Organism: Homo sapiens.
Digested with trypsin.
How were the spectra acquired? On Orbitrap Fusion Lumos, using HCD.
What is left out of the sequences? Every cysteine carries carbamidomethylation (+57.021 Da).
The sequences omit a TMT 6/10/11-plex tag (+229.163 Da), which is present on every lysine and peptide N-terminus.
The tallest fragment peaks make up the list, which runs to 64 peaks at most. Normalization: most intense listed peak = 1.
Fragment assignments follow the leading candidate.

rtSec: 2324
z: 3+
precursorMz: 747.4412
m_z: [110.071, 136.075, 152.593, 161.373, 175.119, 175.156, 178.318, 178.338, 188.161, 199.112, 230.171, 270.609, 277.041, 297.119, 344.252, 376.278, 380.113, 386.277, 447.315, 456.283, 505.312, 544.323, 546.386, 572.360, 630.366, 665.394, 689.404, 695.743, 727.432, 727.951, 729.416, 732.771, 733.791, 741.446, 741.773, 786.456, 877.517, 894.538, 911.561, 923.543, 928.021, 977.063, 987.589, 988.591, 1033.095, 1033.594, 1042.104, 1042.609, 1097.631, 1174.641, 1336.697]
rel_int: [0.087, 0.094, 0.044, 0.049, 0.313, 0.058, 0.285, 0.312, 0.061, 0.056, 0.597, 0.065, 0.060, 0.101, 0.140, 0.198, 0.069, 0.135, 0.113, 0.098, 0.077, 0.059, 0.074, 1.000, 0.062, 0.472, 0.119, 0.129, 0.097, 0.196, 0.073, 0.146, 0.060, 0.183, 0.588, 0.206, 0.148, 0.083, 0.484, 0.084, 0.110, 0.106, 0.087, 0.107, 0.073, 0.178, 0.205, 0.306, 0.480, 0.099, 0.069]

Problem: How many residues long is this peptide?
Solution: Residues: 16.

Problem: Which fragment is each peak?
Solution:
ion	m/z
y1	175.12
y6	689.40
y7	786.46
y8 2+	572.36
y10 2+	665.39
y14 2+	877.52
y15 2+	928.02
b1	386.28
b6	911.56
b6 2+	456.28
b8	1097.63
b9 2+	727.95
b14 2+	977.06
b15 2+	1033.59
b6-NH3	894.54
precursor-H2O 3+	741.45
precursor-NH3 3+	741.77
internal TP	199.11
intact tag	230.17

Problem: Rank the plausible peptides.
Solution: RTPVIDADKPVSSQLR (0.99)

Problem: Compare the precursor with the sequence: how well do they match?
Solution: Error -1.6 ppm vs. calculated m/z 747.4424.

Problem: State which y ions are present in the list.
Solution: y1, y6, y7, y8, y10, y14 and y15.

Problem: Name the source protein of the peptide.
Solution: Cytoplasmic dynein 1 heavy chain 1 (DYNC1H1, Q14204), residues 121 to 136.

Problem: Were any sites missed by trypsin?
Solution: 1, namely after R1.